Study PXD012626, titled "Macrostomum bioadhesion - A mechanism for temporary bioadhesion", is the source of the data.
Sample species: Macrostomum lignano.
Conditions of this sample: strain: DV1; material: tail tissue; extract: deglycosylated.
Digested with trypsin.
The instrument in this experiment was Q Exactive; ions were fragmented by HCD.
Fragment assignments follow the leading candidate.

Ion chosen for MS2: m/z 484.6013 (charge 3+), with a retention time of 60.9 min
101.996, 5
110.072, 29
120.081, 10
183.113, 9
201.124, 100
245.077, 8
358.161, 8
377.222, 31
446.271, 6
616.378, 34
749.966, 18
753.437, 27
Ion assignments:
- y4, 446.271
- y6, 616.378
- y7, 753.437
- y7++, 377.222
- b3, 358.161
- a2, 201.124
- internal ED, 245.077
- imm. H, 110.072
Suggested sequence: DLEDLLHGLGTLR
Match confidence: strong
Elemental formula: C63H106N18O21; Matched intensity: 85%; Neutral mass: 1450.782 Da